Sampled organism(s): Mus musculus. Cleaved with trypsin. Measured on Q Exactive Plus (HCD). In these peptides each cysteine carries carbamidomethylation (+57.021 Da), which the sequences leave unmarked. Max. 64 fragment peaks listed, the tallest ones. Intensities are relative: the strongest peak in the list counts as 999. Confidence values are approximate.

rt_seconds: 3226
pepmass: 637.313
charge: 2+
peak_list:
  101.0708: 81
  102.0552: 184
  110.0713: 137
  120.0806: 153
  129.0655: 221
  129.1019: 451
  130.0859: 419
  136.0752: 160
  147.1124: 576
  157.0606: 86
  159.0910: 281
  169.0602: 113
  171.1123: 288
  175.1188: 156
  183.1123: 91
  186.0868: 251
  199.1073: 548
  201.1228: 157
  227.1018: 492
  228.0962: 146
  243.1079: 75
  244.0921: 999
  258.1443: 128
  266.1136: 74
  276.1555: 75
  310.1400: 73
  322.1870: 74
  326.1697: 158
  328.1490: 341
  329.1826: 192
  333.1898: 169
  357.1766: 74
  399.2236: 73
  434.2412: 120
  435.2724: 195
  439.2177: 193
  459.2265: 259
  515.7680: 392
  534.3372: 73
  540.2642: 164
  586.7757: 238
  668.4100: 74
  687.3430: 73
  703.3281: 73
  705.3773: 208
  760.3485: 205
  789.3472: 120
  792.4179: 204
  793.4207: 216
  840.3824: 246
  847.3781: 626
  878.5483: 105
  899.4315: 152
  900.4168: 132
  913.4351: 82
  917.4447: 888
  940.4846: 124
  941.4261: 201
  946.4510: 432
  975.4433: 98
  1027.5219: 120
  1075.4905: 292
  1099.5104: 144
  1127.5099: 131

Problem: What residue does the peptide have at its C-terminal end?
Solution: Lysine, K.

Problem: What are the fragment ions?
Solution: {"a2+": 101.0708, "b2+": 129.0655, "y1-H2O+": 129.1019, "y1-NH3+": 130.0859, "y1+": 147.1124, "imm(W)": 159.0910, "b3+": 244.0921, "int DLP": 326.1697, "a4+": 329.1826, "y2+": 333.1898, "b4+": 357.1766, "y3+": 434.2412, "y7++": 459.2265, "y8++": 515.7680, "b8+": 840.3824, "y7-H2O+": 899.4315, "y7-NH3+": 900.4168, "a9+": 913.4351, "y7+": 917.4447, "b9+": 941.4261, "a10+": 1099.5104, "b10+": 1127.5099}

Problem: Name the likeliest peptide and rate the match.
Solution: AGDLPDRDTWK [99%]

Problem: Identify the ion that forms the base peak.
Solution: That peak, m/z 244.0921, is b3+: the first 3 residues (AGD), charge 1+.

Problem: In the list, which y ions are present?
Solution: y1, y2, y3, y7 and y8.

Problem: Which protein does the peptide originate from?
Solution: Sodium- and chloride-dependent GABA transporter 1 (Slc6a1, P31648), residues 38 to 48; the same sequence is also encoded elsewhere (other genes: 1).